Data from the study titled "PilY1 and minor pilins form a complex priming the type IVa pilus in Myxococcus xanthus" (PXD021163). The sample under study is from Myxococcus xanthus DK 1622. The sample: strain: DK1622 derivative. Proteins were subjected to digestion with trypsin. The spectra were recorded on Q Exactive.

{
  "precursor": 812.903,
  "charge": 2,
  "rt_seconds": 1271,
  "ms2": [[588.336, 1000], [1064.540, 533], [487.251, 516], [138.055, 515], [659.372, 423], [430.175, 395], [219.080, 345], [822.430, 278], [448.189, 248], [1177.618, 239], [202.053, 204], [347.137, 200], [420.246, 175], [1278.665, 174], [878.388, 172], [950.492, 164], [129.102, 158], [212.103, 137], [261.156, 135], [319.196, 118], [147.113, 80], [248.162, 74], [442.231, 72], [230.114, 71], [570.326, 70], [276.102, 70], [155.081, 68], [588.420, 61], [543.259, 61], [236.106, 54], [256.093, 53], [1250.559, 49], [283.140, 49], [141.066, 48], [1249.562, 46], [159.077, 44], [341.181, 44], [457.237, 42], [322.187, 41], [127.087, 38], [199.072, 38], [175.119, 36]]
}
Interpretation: AM[Oxidation]QTINQYAPATATK, 99%
Formula: C69H113N19O24S | Calculated mass: 1623.7927 Da | Share of listed intensity explained: 72% | Bonds covered: 12 of 14 | Observed mass: 1623.791 Da | Residues the ladder does not order: A1-M2, P10-A11
Peaks accounted for:
129.102  y1-H2O
147.113  y1
155.081  b2-CH4SO
212.103  internal QT-H2O
219.080  b2
230.114  internal QT
248.162  y2
276.102  internal M[Oxidation]Q
283.140  b3-CH4SO
319.196  y3
341.181  internal APAT
347.137  b3
420.246  y4
430.175  b4-H2O
442.231  internal PATAT
448.189  b4
457.237  internal QTIN
543.259  b5-H2O
570.326  y6-H2O
588.336  y6
659.372  y7
822.430  y8
950.492  y9
1064.540  y10
1177.618  y11
1278.665  y12